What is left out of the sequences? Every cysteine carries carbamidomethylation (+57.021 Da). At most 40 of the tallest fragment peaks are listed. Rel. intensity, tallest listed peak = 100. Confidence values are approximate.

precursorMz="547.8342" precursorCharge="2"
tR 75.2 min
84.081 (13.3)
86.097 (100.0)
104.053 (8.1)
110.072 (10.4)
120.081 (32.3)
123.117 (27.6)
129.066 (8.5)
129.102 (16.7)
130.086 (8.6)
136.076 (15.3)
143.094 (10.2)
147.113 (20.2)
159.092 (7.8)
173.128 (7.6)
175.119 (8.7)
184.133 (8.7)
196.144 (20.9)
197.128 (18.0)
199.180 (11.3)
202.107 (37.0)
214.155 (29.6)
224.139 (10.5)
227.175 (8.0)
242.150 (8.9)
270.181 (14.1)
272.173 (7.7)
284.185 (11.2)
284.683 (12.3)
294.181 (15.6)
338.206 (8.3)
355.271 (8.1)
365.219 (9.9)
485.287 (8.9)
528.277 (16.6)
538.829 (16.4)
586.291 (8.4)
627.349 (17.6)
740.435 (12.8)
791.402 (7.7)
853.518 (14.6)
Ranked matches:
* QILLVYAFK: 99%
PTMs: none
Precursor error: +0.3 ppm
Share of listed intensity explained: 61%
Bond coverage: 7 of 8
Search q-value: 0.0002
Source protein: Photosystem I assembly protein Ycf4 (ycf4, D1J7C6)
Species: Ectocarpus siliculosus
Fragment annotation:
84.081 (13.3) <K-NH3 immonium>
86.097 (100.0) <L/I immonium>
104.053 (8.1) <none>
110.072 (10.4) <none>
120.081 (32.3) <F immonium>
123.117 (27.6) <none>
129.066 (8.5) <none>
129.102 (16.7) <y1-H2O+>
130.086 (8.6) <y1-NH3+>
136.076 (15.3) <Y immonium>
143.094 (10.2) <none>
147.113 (20.2) <y1+>
159.092 (7.8) <none>
173.128 (7.6) <none>
175.119 (8.7) <none>
184.133 (8.7) <none>
196.144 (20.9) <none>
197.128 (18.0) <none>
199.180 (11.3) <int IL-CO>
202.107 (37.0) <none>
214.155 (29.6) <a2+>
224.139 (10.5) <b2-H2O+>
227.175 (8.0) <int IL>
242.150 (8.9) <b2+>
270.181 (14.1) <none>
272.173 (7.7) <none>
284.185 (11.2) <none>
284.683 (12.3) <none>
294.181 (15.6) <y2+>
338.206 (8.3) <b3-NH3+>
355.271 (8.1) <none>
365.219 (9.9) <y3+>
485.287 (8.9) <none>
528.277 (16.6) <y4+>
538.829 (16.4) <precursor-H2O++>
586.291 (8.4) <none>
627.349 (17.6) <y5+>
740.435 (12.8) <y6+>
791.402 (7.7) <none>
853.518 (14.6) <y7+>

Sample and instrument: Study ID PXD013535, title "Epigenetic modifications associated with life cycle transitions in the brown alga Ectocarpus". In terms of species, the sample is from Ectocarpus siliculosus. Conditions of this sample: strain: Ec32; material: histones from isolated nuclei; extract: acid-extracted histones, SDS-PAGE gel band, protease digest. Protein cleavage by trypsin. Instrument used: Q Exactive HF-X. Fragmentation used: HCD.